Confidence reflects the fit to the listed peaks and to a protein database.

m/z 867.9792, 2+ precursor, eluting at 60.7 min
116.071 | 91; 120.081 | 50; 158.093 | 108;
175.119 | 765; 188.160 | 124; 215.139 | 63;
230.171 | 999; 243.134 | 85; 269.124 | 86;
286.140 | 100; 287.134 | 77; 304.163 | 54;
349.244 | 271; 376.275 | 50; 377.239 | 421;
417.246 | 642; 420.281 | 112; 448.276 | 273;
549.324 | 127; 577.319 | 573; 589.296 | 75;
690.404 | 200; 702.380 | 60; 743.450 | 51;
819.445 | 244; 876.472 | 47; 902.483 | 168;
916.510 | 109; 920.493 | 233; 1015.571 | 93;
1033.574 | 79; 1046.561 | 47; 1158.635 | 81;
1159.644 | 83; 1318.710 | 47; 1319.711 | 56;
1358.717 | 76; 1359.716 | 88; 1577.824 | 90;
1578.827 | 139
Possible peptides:
  (tmt)-FAELETILGDIER, 0.99
Precursor mass error: +2.1 ppm; Cleavages seen: 11 of 12; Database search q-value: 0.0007; Neutral mass: 1733.944 Da; Order not shown by the fragments: G9-D10
Labelled peaks: 120.081 is F immonium, 158.093 is y_1-NH3, 175.119 is y_1, 215.139 is int TI, 230.171 is tag ion, 243.134 is int EL, 286.140 is int LGD, 287.134 is y_2-NH3, 304.163 is y_2, 349.244 is a_1, 377.239 is b_1, 417.246 is y_3, 420.281 is a_2, 448.276 is b_2, 549.324 is a_3, 577.319 is b_3, 589.296 is y_5, 690.404 is b_4, 702.380 is y_6, 819.445 is b_5, 902.483 is b_6-H2O, 916.510 is y_8, 920.493 is b_6, 1015.571 is b_7-H2O, 1033.574 is b_7, 1158.635 is y_10, 1159.644 is y_10 13C, 1318.710 is b_10, 1319.711 is b_10 13C, 1358.717 is y_12, 1359.716 is y_12 13C

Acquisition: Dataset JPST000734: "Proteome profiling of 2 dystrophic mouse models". Origin (species): Mus musculus. Experimental condition: strain: C57BL/6 background; material: tibialis anterior muscle; health: mixed: healthy and Duchenne muscular dystrophy models; multiplexed genotypes: wild type, mdx, mdx52 (3 mice each); fraction: IEF fraction 17. Protease for the digest: trypsin. The peptide ions were fragmented by HCD; the mass spectrometer was Q Exactive.